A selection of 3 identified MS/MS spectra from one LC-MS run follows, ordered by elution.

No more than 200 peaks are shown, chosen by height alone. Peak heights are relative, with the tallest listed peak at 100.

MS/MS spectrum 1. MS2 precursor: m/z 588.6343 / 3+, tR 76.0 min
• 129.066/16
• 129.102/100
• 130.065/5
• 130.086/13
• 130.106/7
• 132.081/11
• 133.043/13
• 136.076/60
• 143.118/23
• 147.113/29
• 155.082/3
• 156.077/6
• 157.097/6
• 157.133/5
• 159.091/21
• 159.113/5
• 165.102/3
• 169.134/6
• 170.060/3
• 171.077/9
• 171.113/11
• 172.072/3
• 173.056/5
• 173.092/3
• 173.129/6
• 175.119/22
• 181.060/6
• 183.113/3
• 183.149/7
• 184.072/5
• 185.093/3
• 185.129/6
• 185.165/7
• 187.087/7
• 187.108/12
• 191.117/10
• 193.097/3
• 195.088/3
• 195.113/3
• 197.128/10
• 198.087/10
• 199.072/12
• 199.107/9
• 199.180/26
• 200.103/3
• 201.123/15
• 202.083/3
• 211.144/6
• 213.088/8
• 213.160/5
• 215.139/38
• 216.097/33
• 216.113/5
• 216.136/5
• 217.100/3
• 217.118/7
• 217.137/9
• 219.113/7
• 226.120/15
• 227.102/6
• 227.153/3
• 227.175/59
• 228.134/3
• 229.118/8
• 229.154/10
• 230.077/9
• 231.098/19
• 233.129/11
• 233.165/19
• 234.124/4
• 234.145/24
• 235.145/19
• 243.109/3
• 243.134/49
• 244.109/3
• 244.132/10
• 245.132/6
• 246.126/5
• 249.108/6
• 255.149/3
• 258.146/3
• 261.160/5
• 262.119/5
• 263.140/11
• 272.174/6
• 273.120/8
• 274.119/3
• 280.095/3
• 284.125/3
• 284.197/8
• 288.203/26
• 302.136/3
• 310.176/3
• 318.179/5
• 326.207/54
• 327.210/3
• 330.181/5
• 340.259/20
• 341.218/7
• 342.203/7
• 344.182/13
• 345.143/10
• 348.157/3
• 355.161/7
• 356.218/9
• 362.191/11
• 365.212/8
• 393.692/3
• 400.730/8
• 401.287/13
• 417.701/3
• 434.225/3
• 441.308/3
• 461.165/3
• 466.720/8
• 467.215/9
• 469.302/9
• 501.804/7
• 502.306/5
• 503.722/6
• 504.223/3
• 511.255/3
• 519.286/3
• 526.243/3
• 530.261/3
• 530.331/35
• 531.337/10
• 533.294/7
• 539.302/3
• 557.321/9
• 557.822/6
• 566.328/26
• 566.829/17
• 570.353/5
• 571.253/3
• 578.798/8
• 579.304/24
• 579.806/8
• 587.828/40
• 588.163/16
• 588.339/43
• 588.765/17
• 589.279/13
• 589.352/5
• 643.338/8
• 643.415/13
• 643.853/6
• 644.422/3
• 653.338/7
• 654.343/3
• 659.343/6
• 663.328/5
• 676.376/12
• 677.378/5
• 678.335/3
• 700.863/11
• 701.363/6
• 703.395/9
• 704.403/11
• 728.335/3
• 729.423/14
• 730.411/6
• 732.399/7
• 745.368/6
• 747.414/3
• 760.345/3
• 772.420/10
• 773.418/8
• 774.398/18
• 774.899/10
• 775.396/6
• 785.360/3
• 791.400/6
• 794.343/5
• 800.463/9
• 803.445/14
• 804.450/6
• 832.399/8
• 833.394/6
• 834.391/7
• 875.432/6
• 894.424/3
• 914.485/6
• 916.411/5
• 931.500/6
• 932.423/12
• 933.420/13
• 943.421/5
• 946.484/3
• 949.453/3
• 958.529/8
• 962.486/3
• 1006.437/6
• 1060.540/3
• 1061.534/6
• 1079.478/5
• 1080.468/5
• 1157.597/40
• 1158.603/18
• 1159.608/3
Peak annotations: 175.119: y1 +R; 288.203: y2 +I; 401.287: y3 +L; 530.331: y4 +E; 643.415: y5 +I; 803.445: y6 +C[Carbamidomethyl]; 931.500: y7 +Q; 1060.540: y8 +E; 1157.597: y9 +P; 579.304: y9^2; 700.863: y11^2 +DK; 774.398: y12^2 +F; 216.097: b2 +TN; 914.485: y7-NH3; 198.087: b2-H2O; 199.072: b2-NH3; 461.165: b4-NH3; 943.421: b8-NH3; 355.161: int PEQ; 356.218: int IEL; 469.302: int IELI; 133.043: immonium C(cam); 217.100: b2 isotope; 531.337: y4 isotope; 579.806: y9^2 isotope; 644.422: y5 isotope; 701.363: y11^2 isotope; 774.899: y12^2 isotope; 775.396: y12^2 2nd isotope; 804.450: y6 isotope; 1061.534: y8 isotope; 1158.603: y9 isotope; 1159.608: y9 2nd isotope
Assignment: TNFDKPEQC[Carbamidomethyl]IELIR via the M+1 peak (prob. 0.99)
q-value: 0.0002 | Protein match: Nck-associated protein 1 homolog (napA, A7RU46) | Observed mass: 1762.881 Da (M+1 peak)

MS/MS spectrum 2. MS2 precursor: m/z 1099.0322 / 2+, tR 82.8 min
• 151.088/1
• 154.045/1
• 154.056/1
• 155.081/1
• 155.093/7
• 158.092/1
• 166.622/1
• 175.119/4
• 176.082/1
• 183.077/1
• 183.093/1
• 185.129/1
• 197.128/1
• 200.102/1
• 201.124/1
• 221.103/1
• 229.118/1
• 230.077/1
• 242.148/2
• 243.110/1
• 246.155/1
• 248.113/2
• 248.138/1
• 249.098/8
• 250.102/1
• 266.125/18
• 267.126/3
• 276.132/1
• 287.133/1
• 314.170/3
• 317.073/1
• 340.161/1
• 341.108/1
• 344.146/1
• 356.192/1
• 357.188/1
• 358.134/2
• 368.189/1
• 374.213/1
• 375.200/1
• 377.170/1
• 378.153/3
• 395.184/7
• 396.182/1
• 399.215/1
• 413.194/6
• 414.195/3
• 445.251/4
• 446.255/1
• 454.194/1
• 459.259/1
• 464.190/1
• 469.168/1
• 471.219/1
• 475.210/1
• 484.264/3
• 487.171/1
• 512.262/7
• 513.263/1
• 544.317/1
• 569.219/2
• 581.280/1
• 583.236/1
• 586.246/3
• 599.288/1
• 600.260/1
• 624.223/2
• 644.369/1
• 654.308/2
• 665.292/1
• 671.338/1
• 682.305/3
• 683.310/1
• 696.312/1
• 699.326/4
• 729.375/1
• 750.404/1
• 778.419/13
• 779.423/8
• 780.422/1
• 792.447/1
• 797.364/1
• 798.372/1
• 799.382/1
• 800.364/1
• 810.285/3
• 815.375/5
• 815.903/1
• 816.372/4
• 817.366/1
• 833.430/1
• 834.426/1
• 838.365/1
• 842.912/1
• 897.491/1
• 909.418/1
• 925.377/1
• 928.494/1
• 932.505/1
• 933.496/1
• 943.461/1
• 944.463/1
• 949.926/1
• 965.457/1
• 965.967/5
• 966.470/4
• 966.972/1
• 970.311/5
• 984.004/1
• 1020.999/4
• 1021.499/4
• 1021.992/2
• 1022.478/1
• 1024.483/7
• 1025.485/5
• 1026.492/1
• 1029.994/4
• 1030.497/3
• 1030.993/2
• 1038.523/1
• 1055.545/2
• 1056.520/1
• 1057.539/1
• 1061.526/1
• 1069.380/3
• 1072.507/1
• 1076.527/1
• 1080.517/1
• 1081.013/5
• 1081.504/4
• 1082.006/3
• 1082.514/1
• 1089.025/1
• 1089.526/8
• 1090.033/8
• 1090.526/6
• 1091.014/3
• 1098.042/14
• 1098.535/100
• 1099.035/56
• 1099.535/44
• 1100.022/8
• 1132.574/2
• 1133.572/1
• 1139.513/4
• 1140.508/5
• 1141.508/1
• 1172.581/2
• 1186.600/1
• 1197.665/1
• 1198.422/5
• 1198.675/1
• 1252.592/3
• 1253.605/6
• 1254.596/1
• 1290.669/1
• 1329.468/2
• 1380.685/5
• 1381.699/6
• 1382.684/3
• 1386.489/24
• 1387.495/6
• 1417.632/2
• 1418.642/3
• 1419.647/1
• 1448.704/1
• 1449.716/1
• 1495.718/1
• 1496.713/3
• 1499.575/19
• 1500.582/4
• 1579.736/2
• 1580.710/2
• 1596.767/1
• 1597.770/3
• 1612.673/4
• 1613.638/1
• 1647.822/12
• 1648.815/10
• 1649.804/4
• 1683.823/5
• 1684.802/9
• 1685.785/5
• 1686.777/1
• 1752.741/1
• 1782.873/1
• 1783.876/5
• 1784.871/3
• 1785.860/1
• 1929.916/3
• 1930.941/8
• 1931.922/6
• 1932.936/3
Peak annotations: 175.119: y1 +R; 246.155: y2 +A; 374.213: y3 +Q; 445.251: y4 +A; 544.317: y5 +V; 778.419: y7 +SF; 1024.483: y9 +MD; 1139.513: y10 +D; 1252.592: y11 +L; 1380.685: y12 +K; 1495.718: y13 +D; 1596.767: y14 +T; 1683.823: y15 +S; 1782.873: y16 +V; 1929.916: y17 +F; 965.457: y17^2; 266.125: b2 +HQ; 413.194: b3 +F; 512.262: b4 +V; 599.288: b5 +S; 815.375: b7 +TD; 943.461: b8 +K; 1417.632: b12; 158.092: y1-NH3; 357.188: y3-NH3; 1579.736: y14-NH3; 1020.999: y18-NH3^2; 248.113: b2-H2O; 249.098: b2-NH3; 395.184: b3-H2O; 581.280: b5-H2O; 797.364: b7-H2O; 1038.523: b9-H2O; 484.264: a4; 1089.025: precursor-H2O^2; 1089.526: precursor-NH3^2; 375.200: int QFV; 250.102: b2-NH3 isotope; 267.126: b2 isotope; 414.195: b3 isotope; 446.255: y4 isotope; 513.263: b4 isotope; 779.423: y7 isotope; 780.422: y7 2nd isotope; 798.372: b7-H2O isotope; 799.382: b7-H2O 2nd isotope; 816.372: b7 isotope; 944.463: b8 isotope; 1021.499: y18-NH3^2 isotope; 1021.992: y18-NH3^2 2nd isotope; 1025.485: y9 isotope; 1026.492: y9 2nd isotope; 1090.033: precursor-NH3^2 isotope; 1090.526: precursor-NH3^2 2nd isotope; 1140.508: y10 isotope; 1141.508: y10 2nd isotope; 1253.605: y11 isotope; 1381.699: y12 isotope; 1418.642: b12 isotope; 1419.647: b12 2nd isotope; 1496.713: y13 isotope; 1597.770: y14 isotope; 1783.876: y16 isotope; 1784.871: y16 2nd isotope; 1785.860: y16 3rd isotope
Assignment: HQFVSTDKLDMDSFVAQAR via the M+2 peak (prob. 0.99)
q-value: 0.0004 | Protein match: Tight junction protein ZO-1 (NEMVEDRAFT_v1g242549, A7S398) | Observed mass: 2196.050 Da (M+2 peak)

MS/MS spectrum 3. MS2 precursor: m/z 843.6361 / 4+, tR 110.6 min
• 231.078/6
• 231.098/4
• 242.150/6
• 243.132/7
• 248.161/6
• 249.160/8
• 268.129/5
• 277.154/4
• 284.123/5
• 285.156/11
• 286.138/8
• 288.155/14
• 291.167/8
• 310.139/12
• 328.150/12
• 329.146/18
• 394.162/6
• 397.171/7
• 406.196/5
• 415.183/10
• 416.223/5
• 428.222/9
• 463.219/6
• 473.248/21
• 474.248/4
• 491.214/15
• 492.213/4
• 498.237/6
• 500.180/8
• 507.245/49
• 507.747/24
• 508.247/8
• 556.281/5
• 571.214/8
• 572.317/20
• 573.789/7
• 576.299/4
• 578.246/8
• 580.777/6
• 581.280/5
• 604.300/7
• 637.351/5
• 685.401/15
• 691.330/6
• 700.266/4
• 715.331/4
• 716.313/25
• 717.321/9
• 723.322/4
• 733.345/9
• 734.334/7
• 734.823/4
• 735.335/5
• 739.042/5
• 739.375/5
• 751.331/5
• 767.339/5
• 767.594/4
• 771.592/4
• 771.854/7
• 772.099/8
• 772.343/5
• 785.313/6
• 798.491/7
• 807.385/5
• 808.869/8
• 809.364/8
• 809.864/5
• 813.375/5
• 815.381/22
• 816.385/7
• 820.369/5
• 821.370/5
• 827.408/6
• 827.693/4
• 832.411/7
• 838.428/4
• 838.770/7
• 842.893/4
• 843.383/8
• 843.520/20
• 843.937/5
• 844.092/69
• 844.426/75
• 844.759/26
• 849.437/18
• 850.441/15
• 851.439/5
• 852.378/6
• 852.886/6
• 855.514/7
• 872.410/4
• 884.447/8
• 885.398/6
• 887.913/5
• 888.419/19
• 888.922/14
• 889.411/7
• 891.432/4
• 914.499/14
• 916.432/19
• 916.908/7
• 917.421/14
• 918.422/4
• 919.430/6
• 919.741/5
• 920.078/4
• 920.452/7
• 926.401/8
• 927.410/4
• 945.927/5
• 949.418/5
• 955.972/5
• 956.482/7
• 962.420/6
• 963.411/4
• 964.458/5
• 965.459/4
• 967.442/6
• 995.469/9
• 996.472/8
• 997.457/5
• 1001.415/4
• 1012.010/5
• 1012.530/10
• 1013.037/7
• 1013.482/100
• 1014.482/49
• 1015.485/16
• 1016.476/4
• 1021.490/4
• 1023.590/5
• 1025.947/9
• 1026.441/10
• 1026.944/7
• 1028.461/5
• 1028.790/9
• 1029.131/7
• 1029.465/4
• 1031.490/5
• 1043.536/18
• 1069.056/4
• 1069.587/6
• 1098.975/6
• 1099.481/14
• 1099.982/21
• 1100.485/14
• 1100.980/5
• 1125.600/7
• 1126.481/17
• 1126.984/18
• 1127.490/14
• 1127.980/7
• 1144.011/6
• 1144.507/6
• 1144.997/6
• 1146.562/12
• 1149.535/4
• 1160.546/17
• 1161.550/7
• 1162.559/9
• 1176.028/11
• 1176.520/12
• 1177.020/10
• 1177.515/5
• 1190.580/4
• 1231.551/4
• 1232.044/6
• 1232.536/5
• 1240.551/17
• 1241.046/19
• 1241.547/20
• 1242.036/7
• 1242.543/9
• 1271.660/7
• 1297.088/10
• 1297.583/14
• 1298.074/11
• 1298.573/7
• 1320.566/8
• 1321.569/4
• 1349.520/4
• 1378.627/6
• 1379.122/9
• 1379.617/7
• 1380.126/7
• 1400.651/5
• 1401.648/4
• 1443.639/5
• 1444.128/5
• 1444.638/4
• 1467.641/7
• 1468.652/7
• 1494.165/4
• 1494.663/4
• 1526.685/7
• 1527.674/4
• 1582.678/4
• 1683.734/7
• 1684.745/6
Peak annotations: 291.167: y3 +GSK; 428.222: y4 +H; 556.281: y5 +Q; 716.313: y6 +C[Carbamidomethyl]; 815.381: y7 +V; 916.432: y8 +T; 1013.482: y9 +P; 507.245: y9^2; 1160.546: y10 +F; 580.777: y10^2; 1320.566: y11 +C[Carbamidomethyl]; 1467.641: y12 +F; 734.334: y12^2; 1582.678: y13 +D; 1683.734: y14 +T; 967.442: y16^2 +HI; 1126.481: y19^2 +GTC[Carbamidomethyl]; 751.331: y19^3; 1176.028: y20^2 +V; 1240.551: y21^2 +E; 1297.088: y22^2 +I; 1378.627: y23^2 +Y; 919.430: y23^3; 962.420: y24^3 +E; 1028.461: y26^3 +PT; 288.155: b3 +SLS; 891.432: b8; 995.469: y9-H2O; 498.237: y9-H2O^2; 1231.551: y21-H2O^2; 843.383: precursor^4; 268.129: int SPT-H2O; 286.138: int SPT; 310.139: int PTE-H2O; 328.150: int PTE; 394.162: int TEY; 406.196: int EYI; 415.183: int SPTE; 491.214: int PTEY; 604.300: int PTEYI; 723.322: int PTVC[Carbamidomethyl]QH; 733.345: int PTEYIE; 492.213: int PTEY isotope; 507.747: y9^2 isotope; 508.247: y9^2 2nd isotope; 581.280: y10^2 isotope; 717.321: y6 isotope; 816.385: y7 isotope; 996.472: y9-H2O isotope; 1014.482: y9 isotope; 1015.485: y9 2nd isotope; 1028.790: y26^3 isotope; 1029.131: y26^3 2nd isotope; 1029.465: y26^3 3rd isotope; 1126.984: y19^2 isotope; 1127.490: y19^2 2nd isotope; 1161.550: y10 isotope; 1162.559: y10 2nd isotope; 1176.520: y20^2 isotope; 1177.020: y20^2 2nd isotope; 1177.515: y20^2 3rd isotope; 1232.044: y21-H2O^2 isotope; 1232.536: y21-H2O^2 2nd isotope; 1241.046: y21^2 isotope; 1241.547: y21^2 2nd isotope; 1297.583: y22^2 isotope; 1298.074: y22^2 2nd isotope; 1298.573: y22^2 3rd isotope; 1321.569: y11 isotope; 1379.122: y23^2 isotope; 1379.617: y23^2 2nd isotope; 1380.126: y23^2 3rd isotope; 1468.652: y12 isotope; 1684.745: y14 isotope
Assignment: SLSPTEYIEVGTC[Carbamidomethyl]HITDFC[Carbamidomethyl]FPTVC[Carbamidomethyl]QHGSK via the M+1 peak (prob. 0.99)
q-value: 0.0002 | Protein match: Neurexin-4 (NEMVEDRAFT_v1g240263, A7RRW5) | Observed mass: 3370.515 Da (M+1 peak)

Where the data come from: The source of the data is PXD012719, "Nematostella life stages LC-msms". The sample analysed here came from Nematostella vectensis. Protease used: trypsin. Which instrument and fragmentation? Q Exactive and HCD.